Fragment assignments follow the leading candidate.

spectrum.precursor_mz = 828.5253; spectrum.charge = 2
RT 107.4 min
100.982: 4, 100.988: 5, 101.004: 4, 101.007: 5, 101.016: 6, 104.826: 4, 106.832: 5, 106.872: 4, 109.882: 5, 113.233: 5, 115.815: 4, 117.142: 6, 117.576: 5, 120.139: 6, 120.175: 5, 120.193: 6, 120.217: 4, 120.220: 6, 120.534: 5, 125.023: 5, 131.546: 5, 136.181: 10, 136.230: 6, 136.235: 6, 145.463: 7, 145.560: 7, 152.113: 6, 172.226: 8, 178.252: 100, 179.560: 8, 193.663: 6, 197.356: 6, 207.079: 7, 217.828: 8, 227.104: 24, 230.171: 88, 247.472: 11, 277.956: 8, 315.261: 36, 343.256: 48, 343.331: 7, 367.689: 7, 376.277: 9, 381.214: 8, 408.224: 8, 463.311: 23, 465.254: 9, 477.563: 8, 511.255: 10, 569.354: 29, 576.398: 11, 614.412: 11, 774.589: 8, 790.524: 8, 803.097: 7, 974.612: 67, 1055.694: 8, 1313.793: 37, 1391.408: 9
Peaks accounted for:
376.277 y1
463.311 y2
576.398 y3
790.524 y5
974.612 y7
1313.793 y10
343.256 b1
569.354 b3
315.261 a1
230.171 intact tag
Peptide call: (+229.16)-IPEIPSTLISK(+229.16) 99%
Modified residues: a TMT 6/10/11-plex tag on the N-terminus and a TMT 6/10/11-plex tag on K11
Elemental formula: C71[13C]8H136N14[15N]2O21
Theoretical neutral mass: 1655.0275 Da
Share of listed intensity explained: 45%
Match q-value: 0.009
Protein match: YcdC (Dhaf_1808, B8FQG2)
Location: 154-164

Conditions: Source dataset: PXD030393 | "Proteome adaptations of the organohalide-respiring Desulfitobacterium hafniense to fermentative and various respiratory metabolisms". The analysed material came from Desulfitobacterium hafniense DCB-2. Recorded for this sample: strain: DCB-2; material: cells; extract: OFF-Gel peptide fraction; fraction: 06. Proteins were proteolysed with trypsin. The measurements used Orbitrap Fusion Lumos as the mass spectrometer and HCD for fragmentation.